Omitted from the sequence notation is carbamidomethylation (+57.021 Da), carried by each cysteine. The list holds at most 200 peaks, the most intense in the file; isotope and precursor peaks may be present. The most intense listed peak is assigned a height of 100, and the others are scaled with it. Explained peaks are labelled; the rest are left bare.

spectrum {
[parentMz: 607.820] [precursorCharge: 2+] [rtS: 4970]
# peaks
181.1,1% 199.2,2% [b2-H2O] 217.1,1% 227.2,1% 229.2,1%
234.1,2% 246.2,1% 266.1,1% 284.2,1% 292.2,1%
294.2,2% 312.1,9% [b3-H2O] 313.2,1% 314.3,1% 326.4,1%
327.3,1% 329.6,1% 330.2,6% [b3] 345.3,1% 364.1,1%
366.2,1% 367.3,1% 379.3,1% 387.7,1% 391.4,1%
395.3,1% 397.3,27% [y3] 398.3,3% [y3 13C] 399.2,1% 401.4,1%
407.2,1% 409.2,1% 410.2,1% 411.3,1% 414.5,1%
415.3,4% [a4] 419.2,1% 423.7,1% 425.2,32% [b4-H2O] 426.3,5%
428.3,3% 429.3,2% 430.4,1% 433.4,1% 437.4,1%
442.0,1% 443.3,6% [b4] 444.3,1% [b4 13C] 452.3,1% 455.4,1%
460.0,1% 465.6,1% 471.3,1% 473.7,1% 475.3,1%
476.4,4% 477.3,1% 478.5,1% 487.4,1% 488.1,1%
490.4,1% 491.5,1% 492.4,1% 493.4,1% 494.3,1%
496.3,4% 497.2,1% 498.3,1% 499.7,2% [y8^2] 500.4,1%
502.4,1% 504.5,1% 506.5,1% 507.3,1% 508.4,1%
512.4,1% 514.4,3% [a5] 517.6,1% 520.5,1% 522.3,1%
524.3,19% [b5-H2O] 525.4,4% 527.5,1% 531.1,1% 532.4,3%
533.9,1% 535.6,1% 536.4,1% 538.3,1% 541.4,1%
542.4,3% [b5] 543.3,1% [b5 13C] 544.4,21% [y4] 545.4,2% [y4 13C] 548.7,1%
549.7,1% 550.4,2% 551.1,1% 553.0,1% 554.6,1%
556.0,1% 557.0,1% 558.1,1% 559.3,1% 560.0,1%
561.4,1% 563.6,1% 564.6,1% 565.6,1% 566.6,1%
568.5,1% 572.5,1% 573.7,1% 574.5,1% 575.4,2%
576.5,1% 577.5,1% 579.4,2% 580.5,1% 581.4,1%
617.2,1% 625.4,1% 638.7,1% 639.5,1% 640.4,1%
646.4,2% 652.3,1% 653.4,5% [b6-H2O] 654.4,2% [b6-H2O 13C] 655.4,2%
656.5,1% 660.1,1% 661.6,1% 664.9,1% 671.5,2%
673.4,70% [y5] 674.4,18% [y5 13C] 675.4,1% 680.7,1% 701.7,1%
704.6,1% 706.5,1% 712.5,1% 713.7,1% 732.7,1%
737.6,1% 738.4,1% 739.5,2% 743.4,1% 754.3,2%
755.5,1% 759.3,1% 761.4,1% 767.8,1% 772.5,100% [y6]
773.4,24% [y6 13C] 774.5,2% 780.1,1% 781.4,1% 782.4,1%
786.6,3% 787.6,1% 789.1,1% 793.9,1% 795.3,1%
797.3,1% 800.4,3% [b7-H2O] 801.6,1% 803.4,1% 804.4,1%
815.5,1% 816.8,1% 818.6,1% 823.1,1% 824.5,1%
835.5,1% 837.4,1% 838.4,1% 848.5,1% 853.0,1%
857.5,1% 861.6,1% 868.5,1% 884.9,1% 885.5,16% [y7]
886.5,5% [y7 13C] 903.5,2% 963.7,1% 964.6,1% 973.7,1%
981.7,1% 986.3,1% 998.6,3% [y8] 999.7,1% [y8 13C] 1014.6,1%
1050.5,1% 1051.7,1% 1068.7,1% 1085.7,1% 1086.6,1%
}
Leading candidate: ESLIVEFYSK
Estimated probability: 99%
Mods: none
Monoisotopic mass: 1213.6231 Da
Bonds covered: 6 of 9
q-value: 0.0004
Order not shown by the fragments: E1-S2, Y8-K10

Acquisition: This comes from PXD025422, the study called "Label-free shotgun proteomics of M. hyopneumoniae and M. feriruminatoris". Species listed for the study: Mesomycoplasma hyopneumoniae 232 and Mycoplasma feriruminatoris. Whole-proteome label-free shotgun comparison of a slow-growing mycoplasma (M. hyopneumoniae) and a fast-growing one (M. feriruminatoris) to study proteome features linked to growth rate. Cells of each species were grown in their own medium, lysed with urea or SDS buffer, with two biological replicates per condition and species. Recorded for this sample: strain: 232; material: cells; medium: Hayflick medium without glucose with 0.5% sodium pyruvate; time: 48 h growth. Proteolytic enzyme: trypsin. Fragmentation by CID; spectra measured on LTQ Orbitrap Velos. Fragment m/z values are accurate only to about 0.5.